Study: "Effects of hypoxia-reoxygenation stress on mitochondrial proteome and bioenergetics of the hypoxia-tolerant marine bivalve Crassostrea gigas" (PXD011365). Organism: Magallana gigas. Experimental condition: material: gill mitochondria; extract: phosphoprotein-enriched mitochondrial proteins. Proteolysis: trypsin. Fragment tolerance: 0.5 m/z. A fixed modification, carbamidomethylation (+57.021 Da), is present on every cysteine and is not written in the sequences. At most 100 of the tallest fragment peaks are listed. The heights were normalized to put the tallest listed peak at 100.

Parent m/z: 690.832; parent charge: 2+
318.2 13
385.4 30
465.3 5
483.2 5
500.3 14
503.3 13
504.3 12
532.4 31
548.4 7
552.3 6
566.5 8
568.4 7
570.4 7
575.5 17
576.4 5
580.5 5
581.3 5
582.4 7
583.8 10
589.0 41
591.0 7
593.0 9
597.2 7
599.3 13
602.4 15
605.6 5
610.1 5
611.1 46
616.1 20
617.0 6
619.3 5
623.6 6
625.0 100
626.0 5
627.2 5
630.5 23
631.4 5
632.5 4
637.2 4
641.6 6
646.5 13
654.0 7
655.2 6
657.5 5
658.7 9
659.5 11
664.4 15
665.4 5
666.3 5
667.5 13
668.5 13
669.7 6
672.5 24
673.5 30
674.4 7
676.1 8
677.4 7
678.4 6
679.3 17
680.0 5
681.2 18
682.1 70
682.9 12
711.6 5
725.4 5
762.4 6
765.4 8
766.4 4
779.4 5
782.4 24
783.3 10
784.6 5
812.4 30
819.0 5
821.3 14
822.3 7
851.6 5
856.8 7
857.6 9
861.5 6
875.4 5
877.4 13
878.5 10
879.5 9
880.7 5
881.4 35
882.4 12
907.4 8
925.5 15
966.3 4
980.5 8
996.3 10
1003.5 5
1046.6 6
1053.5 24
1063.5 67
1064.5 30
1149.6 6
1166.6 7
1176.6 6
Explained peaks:
503.3: y4
602.4: y5 +V
765.4: y6 +Y
1063.5: y9 +PSN
532.4: y9++
1176.6: y10 +L
589.0: y10++
318.2: b3 +GM(ox)L
779.4: b7
1149.6: b10 +VDR
575.5: b10++
625.0: b11++ +V
599.3: b6-NH3
762.4: b7-NH3
682.1: parent-H2O++
766.4: y6 isotope
1064.5: y9 isotope
Top hit: GM(ox)LPSNYVDRVN [0.99]
Monoisotopic mass: 1379.6503 Da | Matched intensity: 35% | Measured neutral mass: 1379.649 Da